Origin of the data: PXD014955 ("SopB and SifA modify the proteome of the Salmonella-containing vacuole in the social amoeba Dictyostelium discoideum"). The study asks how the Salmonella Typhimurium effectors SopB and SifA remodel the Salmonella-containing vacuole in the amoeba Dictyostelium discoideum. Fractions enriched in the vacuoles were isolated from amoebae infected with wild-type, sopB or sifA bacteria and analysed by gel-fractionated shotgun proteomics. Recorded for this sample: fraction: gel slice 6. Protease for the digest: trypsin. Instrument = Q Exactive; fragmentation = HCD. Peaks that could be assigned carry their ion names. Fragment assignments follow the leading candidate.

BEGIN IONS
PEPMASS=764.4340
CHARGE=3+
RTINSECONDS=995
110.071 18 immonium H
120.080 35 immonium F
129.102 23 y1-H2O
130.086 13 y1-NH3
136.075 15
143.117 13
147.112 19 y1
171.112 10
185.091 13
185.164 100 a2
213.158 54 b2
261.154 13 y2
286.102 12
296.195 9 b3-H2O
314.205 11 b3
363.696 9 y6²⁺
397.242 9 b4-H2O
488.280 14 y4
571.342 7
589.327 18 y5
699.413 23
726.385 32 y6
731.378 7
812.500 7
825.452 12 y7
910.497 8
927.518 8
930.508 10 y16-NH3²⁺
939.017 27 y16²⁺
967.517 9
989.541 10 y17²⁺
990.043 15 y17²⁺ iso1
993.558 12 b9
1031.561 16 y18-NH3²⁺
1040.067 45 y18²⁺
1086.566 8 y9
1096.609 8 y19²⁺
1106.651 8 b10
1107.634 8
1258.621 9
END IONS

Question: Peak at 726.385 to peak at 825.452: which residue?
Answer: The interval measures 99.067 and matches valine (V), residue mass 99.068.

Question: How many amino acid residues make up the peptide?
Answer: Length: 20 residues.

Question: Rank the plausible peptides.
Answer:
1. VLTTPIRPDLVNFVHTNLNK, confident

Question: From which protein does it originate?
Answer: Large ribosomal subunit protein uL4 (rpl4, Q54Z69, Dictyostelium discoideum), residues 25 to 44.

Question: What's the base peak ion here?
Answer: Assignment for m/z 185.164: a2, i.e. the first 2 residues (VL), charge 1+, minus CO.